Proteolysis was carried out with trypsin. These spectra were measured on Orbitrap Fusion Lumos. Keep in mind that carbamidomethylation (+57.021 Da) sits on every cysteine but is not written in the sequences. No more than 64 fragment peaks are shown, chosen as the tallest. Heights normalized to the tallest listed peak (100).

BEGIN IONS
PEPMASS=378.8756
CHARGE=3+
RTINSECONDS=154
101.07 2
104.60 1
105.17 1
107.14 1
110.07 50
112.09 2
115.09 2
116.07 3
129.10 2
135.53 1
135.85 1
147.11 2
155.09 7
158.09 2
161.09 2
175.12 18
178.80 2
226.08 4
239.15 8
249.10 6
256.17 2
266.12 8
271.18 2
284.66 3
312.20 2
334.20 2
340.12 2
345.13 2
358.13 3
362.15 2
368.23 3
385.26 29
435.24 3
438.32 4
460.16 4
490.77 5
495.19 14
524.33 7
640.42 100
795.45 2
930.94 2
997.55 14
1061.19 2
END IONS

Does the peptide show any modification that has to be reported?
No, none to report.

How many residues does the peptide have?
Number of residues: 9.

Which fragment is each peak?
175.12 is y1, 385.26 is y3, 271.18 is y4 2+, 640.42 is y5, 997.55 is y8, 266.12 is b2, 495.19 is b4, 158.09 is y1-NH3, 368.23 is y3-NH3, 524.33 is y4-NH3, 312.20 is y5-NH3 2+, 490.77 is y8-NH3 2+, 249.10 is b2-NH3, 362.15 is b3-H2O, 256.17 is int VR, 358.13 is int QND, 101.07 is immonium Q, 110.07 is immonium H, 112.09 is immonium R-NH3

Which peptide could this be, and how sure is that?
#1 HQNDVRPIR (secure, 99%)

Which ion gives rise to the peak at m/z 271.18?
The identity of the m/z 271.18 peak is y4 2+: the last 4 residues (RPIR), charge 2+.

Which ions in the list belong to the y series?
y1, y3, y4, y5 and y8.

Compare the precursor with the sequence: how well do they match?
The deviation from the calculated m/z of 378.8757 is -0.4 ppm.

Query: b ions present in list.
b2 and b4.